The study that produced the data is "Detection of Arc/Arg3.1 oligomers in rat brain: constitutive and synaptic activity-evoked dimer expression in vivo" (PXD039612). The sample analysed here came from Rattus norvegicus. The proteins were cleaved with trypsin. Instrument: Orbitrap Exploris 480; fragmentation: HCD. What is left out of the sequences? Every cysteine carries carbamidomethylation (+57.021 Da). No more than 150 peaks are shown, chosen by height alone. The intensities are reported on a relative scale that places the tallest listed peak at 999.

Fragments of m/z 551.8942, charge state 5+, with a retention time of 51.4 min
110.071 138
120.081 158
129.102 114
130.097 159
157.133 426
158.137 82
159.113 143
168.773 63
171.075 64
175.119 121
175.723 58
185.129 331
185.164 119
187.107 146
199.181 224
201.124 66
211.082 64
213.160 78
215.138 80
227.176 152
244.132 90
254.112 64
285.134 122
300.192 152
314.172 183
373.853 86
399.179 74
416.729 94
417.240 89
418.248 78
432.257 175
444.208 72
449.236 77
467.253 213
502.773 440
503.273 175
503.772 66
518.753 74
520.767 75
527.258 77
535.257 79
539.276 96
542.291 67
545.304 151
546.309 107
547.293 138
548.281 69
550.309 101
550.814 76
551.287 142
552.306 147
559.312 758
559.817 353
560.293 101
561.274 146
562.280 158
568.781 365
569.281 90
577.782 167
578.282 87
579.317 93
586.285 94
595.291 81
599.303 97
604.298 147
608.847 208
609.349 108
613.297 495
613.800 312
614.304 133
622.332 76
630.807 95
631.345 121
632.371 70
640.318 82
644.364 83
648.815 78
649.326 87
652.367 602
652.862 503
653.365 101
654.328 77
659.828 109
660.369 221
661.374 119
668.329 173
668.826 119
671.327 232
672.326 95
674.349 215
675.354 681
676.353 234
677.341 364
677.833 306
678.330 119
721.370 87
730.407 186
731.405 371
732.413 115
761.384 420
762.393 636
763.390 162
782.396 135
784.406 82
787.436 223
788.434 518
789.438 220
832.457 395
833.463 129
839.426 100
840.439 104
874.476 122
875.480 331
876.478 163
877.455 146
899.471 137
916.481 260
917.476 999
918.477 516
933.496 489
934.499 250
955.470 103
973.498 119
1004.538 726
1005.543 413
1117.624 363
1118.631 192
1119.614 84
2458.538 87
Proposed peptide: HFNTGPKPSSTAAGVSVIATTALDKER (high)
Formula: C119H195N35O40
Calculated mass: 2754.4301 Da
Mass error: +1.7 ppm
Matched intensity: 53%
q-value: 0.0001
Organism: Rattus norvegicus
Marked peaks: 175.119 (y1) | 432.257 (y3) | 547.293 (y4) | 660.369 (y5) | 731.405 (y6) | 832.457 (y7) | 416.729 (y7^2+) | 933.496 (y8) | 467.253 (y8^2+) | 1004.538 (y9) | 502.773 (y9^2+) | 1117.624 (y10) | 559.312 (y10^2+) | 608.847 (y11^2+) | 652.367 (y12^2+) | 730.407 (y14^2+) | 285.134 (b2) | 399.179 (b3) | 782.396 (b7) | 527.258 (b10^2+) | 577.782 (b11^2+) | 613.297 (b12^2+) | 648.815 (b13^2+) | 677.341 (b14^2+) | 916.481 (y8-NH3) | 1119.614 (y23-H2O^2+) | 518.753 (b10-NH3^2+) | 568.781 (b11-H2O^2+) | 604.298 (b12-H2O^2+) | 640.318 (b13-NH3^2+) | 668.329 (b14-H2O^2+) | 761.384 (b16-H2O^2+) | 157.133 (int(IA-CO)) | 159.113 (int(VS-CO)) | 185.129 (int(IA)) | 185.164 (int(VI-CO)) | 187.107 (int(VS)) | 213.160 (int(VI)) | 300.192 (int(SVI)) | 444.208 (int(PSSTA)) | 110.071 (immonium H) | 120.081 (immonium F) | 158.137 (int(IA-CO) 13C) | 503.273 (y9^2+ 13C) | 503.772 (y9^2+ 13C2) | 559.817 (y10^2+ 13C) | 569.281 (b11-H2O^2+ 13C) | 578.282 (b11^2+ 13C) | 609.349 (y11^2+ 13C) | 613.800 (b12^2+ 13C) | 614.304 (b12^2+ 13C2) | 661.374 (y5 13C) | 668.826 (b14-H2O^2+ 13C) | 732.413 (y6 13C) | 833.463 (y7 13C) | 934.499 (y8 13C) | 1005.543 (y9 13C) | 1118.631 (y10 13C)